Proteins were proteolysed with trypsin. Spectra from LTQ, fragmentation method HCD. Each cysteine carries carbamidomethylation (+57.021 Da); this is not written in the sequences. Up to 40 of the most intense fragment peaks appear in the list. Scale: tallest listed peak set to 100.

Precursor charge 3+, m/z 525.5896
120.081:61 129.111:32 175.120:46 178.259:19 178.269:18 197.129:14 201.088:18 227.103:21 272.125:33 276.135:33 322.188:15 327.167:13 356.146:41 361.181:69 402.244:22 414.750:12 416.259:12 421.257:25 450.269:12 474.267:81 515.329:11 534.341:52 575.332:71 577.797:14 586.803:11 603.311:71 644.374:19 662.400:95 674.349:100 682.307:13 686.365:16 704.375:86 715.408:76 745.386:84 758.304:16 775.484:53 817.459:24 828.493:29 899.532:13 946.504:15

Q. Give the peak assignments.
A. 175.12 (y1 +R), 575.33 (y4 +TLW), 704.38 (y5 +E), 817.46 (y6 +I), 946.50 (y7 +E), 586.80 (y9 2+ +PE), 272.13 (b3 +VDG), 758.30 (b7), 686.37 (y5-H2O), 577.80 (y9-H2O 2+), 356.15 (internal PEE)

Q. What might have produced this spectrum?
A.
1) VDGMPEEIETLWR	firm

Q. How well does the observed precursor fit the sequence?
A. Against the calculated m/z of 525.5888, the error is +1.5 ppm.

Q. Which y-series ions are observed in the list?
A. y1, y4, y5, y6, y7 and y9.

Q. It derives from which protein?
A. Glutamyl-tRNA(Gln) amidotransferase subunit A (gatA, Q2K939), residues 274 to 286.